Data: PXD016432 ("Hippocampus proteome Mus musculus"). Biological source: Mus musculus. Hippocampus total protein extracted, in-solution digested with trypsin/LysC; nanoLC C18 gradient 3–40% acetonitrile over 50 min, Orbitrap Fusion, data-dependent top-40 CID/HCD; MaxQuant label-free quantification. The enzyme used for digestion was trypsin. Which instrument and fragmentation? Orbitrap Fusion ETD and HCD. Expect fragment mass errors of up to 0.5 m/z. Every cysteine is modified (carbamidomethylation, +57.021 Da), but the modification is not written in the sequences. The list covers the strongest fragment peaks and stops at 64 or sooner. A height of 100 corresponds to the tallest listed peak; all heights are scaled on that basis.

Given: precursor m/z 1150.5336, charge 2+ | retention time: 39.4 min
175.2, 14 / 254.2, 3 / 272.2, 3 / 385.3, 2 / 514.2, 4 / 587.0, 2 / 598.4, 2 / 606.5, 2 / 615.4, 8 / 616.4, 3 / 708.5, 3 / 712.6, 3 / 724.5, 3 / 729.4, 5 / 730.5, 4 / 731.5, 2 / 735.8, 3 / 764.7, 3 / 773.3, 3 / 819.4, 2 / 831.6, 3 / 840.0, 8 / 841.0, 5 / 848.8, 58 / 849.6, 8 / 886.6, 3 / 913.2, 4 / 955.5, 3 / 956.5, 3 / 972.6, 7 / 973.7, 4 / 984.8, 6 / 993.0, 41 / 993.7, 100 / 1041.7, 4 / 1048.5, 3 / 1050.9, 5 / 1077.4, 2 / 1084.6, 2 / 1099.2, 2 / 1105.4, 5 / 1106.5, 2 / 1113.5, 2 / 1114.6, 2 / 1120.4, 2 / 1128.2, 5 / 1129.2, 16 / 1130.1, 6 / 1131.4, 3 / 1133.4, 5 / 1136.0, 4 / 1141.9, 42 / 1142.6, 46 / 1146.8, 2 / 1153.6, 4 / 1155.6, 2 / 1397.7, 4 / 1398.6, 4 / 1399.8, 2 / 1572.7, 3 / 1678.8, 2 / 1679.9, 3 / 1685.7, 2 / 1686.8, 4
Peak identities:
y15(2+)	848.8
prec-H2O(2+)	1141.9
y17(2+)	993.0
y1	175.2
y5	615.4
y8	972.6
y6	729.4
y16(2+)	913.2
y8 iso1	973.7
b13-NH3	1398.6
b7	773.3
y5 iso1	616.4
y8-NH3	955.5
y5-NH3	598.4
y10-NH3	1155.6
b13-NH3 iso1	1399.8
y9-NH3	1084.6
y15-NH3	1678.8
b15	1685.7
Best match: (+42.01)-ASDCEPALNQAESRNPTLER, 99%
Modified residues: acetylation on the N-terminus
Elemental formula: C92H150N30O37S
Intensity explained: 40%
Bonds covered: 8 of 19
From protein: Neurochondrin (Ncdn, Q9Z0E0)
Taxon: Mus musculus
Order taken from the database: A1-D3, P6-A7, L8-E12, S13-R14, P16-E19